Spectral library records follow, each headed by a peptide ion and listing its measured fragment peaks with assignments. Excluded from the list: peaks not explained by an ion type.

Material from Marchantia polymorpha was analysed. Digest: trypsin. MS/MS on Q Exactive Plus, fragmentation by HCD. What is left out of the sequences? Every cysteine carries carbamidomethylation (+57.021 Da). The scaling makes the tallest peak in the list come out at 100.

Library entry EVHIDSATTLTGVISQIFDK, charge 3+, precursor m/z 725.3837
101.0708 (13.8) Q immonium
102.0549 (12.5) a1
110.0711 (17.3) H immonium
120.0803 (53.1) F immonium
129.1018 (35.7) y1-H2O
147.1118 (30.0) y1
159.0753 (11.5) internal-SA
185.1638 (20.8) internal-VI-CO
187.1425 (14.9) internal-TL-CO
201.1223 (37.3) a2
213.1585 (15.1) internal-VI
215.1371 (13.9) internal-TL
216.0974 (19.9) internal-SQ
229.1173 (15.1) b2
242.1483 (12.3) internal-QI
258.1427 (12.9) internal-TGV
262.1387 (28.9) y2
329.1800 (12.9) internal-ISQ
366.1751 (25.9) b3
409.2059 (46.2) y3
468.7231 (36.8) b9-H2O++
479.2591 (12.7) b4
522.2902 (24.7) y4
525.2623 (17.4) b10-H2O++
584.7936 (14.2) b11++
604.2981 (30.8) b12-H2O++
633.3178 (10.7) y5-NH3
734.3409 (19.5) b7-H2O
737.3792 (91.6) y6
752.3482 (14.2) b7
835.3897 (25.2) b8-H2O
850.4627 (100.0) y7
853.3952 (19.4) b8
936.4377 (55.8) b9-H2O
949.5325 (27.3) y8
954.4541 (22.0) b9
1006.5516 (70.7) y9
1049.5160 (18.6) b10-H2O
1067.5233 (11.8) b10
1107.5996 (57.3) y10
Conf.: 0.99